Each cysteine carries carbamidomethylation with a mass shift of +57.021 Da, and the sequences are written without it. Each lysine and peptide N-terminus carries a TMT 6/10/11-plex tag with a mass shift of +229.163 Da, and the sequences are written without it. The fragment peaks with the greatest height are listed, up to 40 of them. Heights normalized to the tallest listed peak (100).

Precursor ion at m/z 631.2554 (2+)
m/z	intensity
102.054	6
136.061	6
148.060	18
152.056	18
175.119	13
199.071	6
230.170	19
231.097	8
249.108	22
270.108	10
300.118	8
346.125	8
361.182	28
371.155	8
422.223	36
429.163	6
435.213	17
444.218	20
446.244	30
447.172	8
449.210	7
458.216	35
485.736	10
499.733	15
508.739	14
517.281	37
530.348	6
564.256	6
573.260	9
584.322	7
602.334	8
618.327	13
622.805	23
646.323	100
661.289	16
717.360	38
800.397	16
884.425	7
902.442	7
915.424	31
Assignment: TDAEAT[Phospho]DTE
Estimated confidence: 99%
Other candidates: nothing close
Modified residues: phosphorylation on T6; Molecular formula: C44[13C]4H78N10[15N]O26P; Intensity explained: 50%; Bond coverage: 6 of 8; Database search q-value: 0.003; Source protein: Small ribosomal subunit protein bS16m (MRPS16, Q9Y3D3); Protein positions: 125-133; Protein's organism: Homo sapiens; Peptide ends: one end was not made by the enzyme
Fragment assignments: 148.060 is y1 +E, 249.108 is y2 +T, 446.244 is b2 +TD, 517.281 is b3 +A, 646.323 is b4 +E, 717.360 is b5 +A, 231.097 is y2-H2O, 346.125 is y3-H2O, 447.172 is y4-H3PO4, 800.397 is b6-H3PO4, 915.424 is b7-H3PO4, 618.327 is a4, 102.054 is immonium E, 230.170 is cleaved tag

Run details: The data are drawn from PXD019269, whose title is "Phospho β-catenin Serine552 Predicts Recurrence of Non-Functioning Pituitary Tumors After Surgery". This sample is of Homo sapiens origin. Recorded for this sample: material: pituitary tumour tissue; clinical group: non-functioning pituitary tumour; extract: TiO2 phosphopeptide enrichment; tmt channels: non-invasive/non-recurrent (126), invasive (127, 129), recurrent (130); fraction: bRPLC fraction 6. The protein sample was treated with trypsin for digestion. The fragmentation method was HCD, and the measurements were made on LTQ Orbitrap.